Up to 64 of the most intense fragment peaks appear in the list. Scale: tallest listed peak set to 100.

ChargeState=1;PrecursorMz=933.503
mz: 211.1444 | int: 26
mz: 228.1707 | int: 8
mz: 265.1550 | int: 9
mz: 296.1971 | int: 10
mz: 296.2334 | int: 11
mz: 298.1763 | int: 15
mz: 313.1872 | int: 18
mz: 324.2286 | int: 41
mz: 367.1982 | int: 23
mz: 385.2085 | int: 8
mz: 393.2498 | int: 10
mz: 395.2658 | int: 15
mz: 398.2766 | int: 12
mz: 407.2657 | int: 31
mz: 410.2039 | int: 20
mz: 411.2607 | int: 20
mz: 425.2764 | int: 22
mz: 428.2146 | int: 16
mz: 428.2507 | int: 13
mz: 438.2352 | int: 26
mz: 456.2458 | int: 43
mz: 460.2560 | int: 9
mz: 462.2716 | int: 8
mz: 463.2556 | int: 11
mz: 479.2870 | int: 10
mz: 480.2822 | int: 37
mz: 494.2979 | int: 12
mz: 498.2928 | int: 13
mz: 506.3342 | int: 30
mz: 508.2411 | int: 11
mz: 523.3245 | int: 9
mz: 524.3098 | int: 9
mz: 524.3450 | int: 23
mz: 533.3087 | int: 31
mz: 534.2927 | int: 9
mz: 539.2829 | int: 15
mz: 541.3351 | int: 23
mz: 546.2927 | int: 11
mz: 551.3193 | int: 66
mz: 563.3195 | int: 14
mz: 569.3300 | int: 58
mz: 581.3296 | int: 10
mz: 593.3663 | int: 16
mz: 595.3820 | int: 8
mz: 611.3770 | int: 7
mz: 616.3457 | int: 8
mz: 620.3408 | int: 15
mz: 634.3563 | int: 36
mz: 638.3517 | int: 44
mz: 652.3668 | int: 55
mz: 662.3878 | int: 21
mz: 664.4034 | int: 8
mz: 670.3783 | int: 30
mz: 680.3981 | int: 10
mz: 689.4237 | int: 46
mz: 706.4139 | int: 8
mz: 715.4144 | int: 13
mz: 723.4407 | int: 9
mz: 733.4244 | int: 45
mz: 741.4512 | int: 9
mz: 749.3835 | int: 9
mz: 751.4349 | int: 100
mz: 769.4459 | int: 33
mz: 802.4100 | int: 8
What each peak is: 508.2411 is y4, 749.3835 is y7 +AGI, 313.1872 is b4, 802.4100 is b8, 228.1707 is a3
Top candidate: IAAGIFNDL
Chance of being right: 90%
Alternative assignments: n/a
Chemical formula: C43H68N10O13 | Calculated monoisotopic mass: 932.4967 Da | Intensity explained: 4% | From protein: Proteasome subunit beta type-7 (PSMB7, Q99436) | Protein positions: 202-210 | Taxon: Homo sapiens | Observed mass: 932.496 Da

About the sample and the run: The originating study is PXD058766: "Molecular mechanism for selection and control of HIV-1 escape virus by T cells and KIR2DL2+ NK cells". The study's record names Homo sapiens and Human immunodeficiency virus 1. Recorded for this sample: strain: CD4.221-C*12:02; material: B lymphoblastoid cells; treatment: HIV-1 NL4-3 PolV472A infection; genotype: virus Pol V472A mutant; time: 3 days post infection; extract: HLA class I peptides (W6/32 immunoprecipitation); fraction: even fraction pool. Protease: none. MS used: Q Exactive HF.